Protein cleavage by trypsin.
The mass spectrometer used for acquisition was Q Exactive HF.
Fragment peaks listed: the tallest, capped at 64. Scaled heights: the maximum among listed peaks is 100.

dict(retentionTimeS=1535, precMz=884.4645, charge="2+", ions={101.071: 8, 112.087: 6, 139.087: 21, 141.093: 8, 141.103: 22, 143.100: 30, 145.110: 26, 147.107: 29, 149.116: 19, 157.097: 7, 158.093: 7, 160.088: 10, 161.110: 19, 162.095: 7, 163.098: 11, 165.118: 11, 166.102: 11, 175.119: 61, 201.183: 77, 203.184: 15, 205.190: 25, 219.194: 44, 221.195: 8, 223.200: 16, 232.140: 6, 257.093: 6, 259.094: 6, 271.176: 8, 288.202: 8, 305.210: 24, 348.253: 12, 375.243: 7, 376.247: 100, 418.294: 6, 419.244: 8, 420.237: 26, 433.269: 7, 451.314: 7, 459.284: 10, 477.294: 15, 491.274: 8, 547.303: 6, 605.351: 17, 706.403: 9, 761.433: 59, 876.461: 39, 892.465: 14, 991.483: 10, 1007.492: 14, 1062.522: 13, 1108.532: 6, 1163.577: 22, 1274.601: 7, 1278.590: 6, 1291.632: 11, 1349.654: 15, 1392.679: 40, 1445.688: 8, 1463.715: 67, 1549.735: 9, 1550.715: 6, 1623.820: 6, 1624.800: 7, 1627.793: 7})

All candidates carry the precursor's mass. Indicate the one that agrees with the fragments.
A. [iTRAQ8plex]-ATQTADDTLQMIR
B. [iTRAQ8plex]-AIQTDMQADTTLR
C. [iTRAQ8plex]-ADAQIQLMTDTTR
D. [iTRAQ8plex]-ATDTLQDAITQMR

A fits best. The b and y ions that match come to 18 for A, 4 for B, 4 for C and 5 for D.

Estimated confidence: 99%
What each peak is:
101.071,imm Q
112.087,imm R-NH3
158.093,y(1)-NH3
175.119,y(1)
271.176,y(2)-NH3
288.202,y(2)
305.210,tag ion
348.253,a(1)
376.247,b(1)
419.244,y(3)
459.284,b(2)-H2O
477.294,b(2)
547.303,y(4)
605.351,b(3)
706.403,b(4)
761.433,y(6)
876.461,y(7)
892.465,b(6)
991.483,y(8)
1007.492,b(7)
1062.522,y(9)
1108.532,b(8)
1163.577,y(10)
1274.601,y(11)-NH3
1291.632,y(11)
1392.679,y(12)